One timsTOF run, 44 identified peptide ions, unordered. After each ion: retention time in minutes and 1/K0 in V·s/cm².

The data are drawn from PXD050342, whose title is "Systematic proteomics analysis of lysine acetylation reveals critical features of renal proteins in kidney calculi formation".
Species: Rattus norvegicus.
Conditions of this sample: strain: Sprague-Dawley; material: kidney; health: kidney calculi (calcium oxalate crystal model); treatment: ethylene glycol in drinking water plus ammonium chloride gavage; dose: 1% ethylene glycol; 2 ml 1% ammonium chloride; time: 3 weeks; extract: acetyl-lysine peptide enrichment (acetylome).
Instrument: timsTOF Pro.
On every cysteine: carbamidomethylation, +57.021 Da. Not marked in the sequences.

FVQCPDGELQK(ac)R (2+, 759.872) RT 21.5 min; 1/K0 = 1.022
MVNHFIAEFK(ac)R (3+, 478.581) RT 34.6 min; 1/K0 = 0.768
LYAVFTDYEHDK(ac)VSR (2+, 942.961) RT 36.2 min; 1/K0 = 1.215
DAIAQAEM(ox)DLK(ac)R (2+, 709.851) RT 36.0 min; 1/K0 = 1.000
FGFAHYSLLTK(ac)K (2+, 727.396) RT 38.7 min; 1/K0 = 1.045
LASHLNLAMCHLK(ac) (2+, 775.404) RT 33.0 min; 1/K0 = 1.100
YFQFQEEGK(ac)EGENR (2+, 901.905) RT 27.8 min; 1/K0 = 1.106
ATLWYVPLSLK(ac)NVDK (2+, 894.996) RT 53.1 min; 1/K0 = 1.142
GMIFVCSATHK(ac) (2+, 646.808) RT 33.6 min; 1/K0 = 0.974
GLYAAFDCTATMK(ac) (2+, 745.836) RT 46.6 min; 1/K0 = 1.012
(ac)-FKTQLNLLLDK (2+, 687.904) RT 48.0 min; 1/K0 = 1.017
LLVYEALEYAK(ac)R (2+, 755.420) RT 50.8 min; 1/K0 = 1.061
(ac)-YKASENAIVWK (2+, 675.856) RT 30.1 min; 1/K0 = 0.984
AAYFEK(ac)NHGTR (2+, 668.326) RT 11.8 min; 1/K0 = 0.967
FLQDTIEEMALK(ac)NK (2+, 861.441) RT 47.9 min; 1/K0 = 1.127
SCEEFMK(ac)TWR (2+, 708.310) RT 35.1 min; 1/K0 = 0.974
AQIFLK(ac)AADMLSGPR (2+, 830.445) RT 52.1 min; 1/K0 = 1.080
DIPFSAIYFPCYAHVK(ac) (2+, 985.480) RT 53.9 min; 1/K0 = 1.199
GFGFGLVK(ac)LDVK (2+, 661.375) RT 52.4 min; 1/K0 = 0.973
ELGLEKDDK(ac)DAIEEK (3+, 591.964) RT 24.3 min; 1/K0 = 0.863
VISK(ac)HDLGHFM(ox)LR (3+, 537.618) RT 29.8 min; 1/K0 = 0.849
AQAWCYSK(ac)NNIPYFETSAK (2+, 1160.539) RT 44.4 min; 1/K0 = 1.266
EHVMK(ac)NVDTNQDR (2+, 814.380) RT 10.0 min; 1/K0 = 1.045
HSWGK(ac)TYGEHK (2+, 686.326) RT 8.7 min; 1/K0 = 0.997
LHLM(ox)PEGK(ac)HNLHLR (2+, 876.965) RT 18.1 min; 1/K0 = 1.143
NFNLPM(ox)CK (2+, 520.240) RT 22.6 min; 1/K0 = 0.851
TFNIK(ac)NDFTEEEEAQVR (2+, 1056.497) RT 42.6 min; 1/K0 = 1.216
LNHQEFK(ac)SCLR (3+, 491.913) RT 18.0 min; 1/K0 = 0.808
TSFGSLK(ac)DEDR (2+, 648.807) RT 24.0 min; 1/K0 = 0.958
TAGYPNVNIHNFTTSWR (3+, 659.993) RT 39.2 min; 1/K0 = 0.883
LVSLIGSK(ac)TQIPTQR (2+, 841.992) RT 40.0 min; 1/K0 = 1.095
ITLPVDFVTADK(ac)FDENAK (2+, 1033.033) RT 52.6 min; 1/K0 = 1.232
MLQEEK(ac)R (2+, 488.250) RT 9.9 min; 1/K0 = 0.863
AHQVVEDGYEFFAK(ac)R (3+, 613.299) RT 36.2 min; 1/K0 = 0.876
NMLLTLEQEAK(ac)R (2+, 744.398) RT 45.7 min; 1/K0 = 1.066
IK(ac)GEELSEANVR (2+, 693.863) RT 20.7 min; 1/K0 = 0.986
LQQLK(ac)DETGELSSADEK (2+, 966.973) RT 26.1 min; 1/K0 = 1.171
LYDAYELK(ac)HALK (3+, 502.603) RT 37.4 min; 1/K0 = 0.855
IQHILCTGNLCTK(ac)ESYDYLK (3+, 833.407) RT 37.8 min; 1/K0 = 1.022
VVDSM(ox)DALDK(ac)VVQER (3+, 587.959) RT 35.8 min; 1/K0 = 0.882
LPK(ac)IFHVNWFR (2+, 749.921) RT 50.8 min; 1/K0 = 1.054
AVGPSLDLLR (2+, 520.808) RT 40.8 min; 1/K0 = 0.874
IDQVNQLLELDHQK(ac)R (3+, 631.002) RT 37.4 min; 1/K0 = 0.915
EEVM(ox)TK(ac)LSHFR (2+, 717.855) RT 24.8 min; 1/K0 = 1.031